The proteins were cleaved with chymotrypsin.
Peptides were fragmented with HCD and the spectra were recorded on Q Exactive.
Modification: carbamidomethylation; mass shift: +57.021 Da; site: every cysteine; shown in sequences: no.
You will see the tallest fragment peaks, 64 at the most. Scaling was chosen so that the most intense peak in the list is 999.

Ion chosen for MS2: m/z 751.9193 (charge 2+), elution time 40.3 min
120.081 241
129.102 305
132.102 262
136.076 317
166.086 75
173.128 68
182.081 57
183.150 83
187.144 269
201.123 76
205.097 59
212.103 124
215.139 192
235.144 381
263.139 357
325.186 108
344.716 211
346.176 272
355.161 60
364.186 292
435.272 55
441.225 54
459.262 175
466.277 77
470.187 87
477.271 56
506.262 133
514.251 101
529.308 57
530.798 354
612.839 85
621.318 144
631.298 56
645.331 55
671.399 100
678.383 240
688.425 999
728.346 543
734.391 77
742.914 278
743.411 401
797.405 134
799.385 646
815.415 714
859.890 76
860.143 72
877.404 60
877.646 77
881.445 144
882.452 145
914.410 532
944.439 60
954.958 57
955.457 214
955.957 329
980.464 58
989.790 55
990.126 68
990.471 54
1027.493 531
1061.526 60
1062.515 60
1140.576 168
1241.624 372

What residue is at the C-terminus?
F (phenylalanine).

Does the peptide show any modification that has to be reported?
The answer is no.

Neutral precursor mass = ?
Neutral mass: 1501.824 Da; formula: (m/z − 1.00728) × 2.

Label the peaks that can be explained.
166.086: y1+ +F
435.272: y3+ +RL
688.425: y5+ +PR
466.277: y7++ +KD
530.798: y8++ +E
215.139: b2+ +LT
815.415: b7+
612.839: b10++ +PRR
671.399: y5-NH3+
797.405: b7-H2O+
187.144: a2+
742.914: precursor-H2O++
743.411: precursor-NH3++
120.081: imm(F)

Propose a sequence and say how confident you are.
LTLDEKDPRRLF, near certain, 99%
Probable co-eluting peptide: YVTIIDAPGHRDF [z=2] - b2+ 263.139, b3+ 364.186, b4+ 477.271, y5+ 631.298, y6+ 728.346, y7+ 799.385, y8+ 914.410, y9+ 1027.493, y10+ 1140.576, y11+ 1241.624